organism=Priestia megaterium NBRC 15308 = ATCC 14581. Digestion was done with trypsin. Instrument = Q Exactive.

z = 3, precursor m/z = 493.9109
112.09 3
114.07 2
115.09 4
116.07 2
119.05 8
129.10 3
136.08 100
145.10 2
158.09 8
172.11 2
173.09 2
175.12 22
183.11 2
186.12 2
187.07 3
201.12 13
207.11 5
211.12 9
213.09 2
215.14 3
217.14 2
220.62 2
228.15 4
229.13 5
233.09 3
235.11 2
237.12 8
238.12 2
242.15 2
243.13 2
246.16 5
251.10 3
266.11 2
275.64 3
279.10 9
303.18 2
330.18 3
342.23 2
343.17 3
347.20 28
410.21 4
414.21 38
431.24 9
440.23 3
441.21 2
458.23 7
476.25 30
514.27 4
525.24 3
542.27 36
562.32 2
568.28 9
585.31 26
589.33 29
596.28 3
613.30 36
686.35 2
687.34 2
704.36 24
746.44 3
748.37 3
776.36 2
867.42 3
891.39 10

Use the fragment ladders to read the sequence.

Precursor m/z = 493.9109, charge = 3+, neutral mass = 1478.711 Da.

y series | from C-terminus | start H2O + H+ (19.018):
y1 175.12: +156.10 = R
y2 246.16: +71.04 = A
y3 347.20: +101.04 = T
y4 476.25: +129.05 = E
y5 589.33: +113.08 = L/I
y6 704.36: +115.03 = D
y7 867.42: +163.06 = Y
Between the last y ion and the whole peptide (MH+): 612.30 = an open gap

b fragments, read from the N-terminus, starting with one proton (1.007):
b2 228.15: +227.14 = perhaps A + R, or L/I + N, or Q + V (order unknown)
b ion 414.21: +186.06 = perhaps W, or A + D, or E + G (order unknown)
b ion 542.27: +128.06 = Q
b ion 613.30: +71.03 = A
b ion 776.36: +163.06 = Y
b ion 891.39: +115.03 = D

So far the sequence reads (227.14 Da)(186.06 Da)QAYDLETAR, with masses in place of the unread parts. Leu and Ile weigh the same, so both are written L.

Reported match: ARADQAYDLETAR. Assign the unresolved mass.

- AR: calculated 227.138, observed 227.14
- AD: calculated 186.064, observed 186.06
Its calculated mass is 1478.711 Da, and the precursor gives 1478.711.

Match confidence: secure, 99%
Peak identities: 136.08: immonium Y; 414.21: b4; 613.30: b6; 542.27: b5; 476.25: y4; 589.33: y5; 347.20: y3; 585.31: a6; 704.36: y6; 175.12: y1; 891.39: b8; 211.12: b2-NH3; 279.10: internal-YD; 158.09: y1-NH3; 458.23: y4-H2O; 207.11: internal-AY-CO; 246.16: y2; 229.13: y2-NH3; 514.27: a5; 228.15: b2; 187.07: internal-AD; 748.37: a7; 867.42: y7; 330.18: y3-NH3; 215.14: internal-LE-CO; 596.28: b6-NH3; 112.09: immonium R-NH3; 251.10: internal-YD-CO; 525.24: b5-NH3; 343.17: internal-RAD; 243.13: internal-LE; 686.35: y6-H2O; 173.09: internal-TA; 145.10: internal-TA-CO; 776.36: b7; 235.11: internal-AY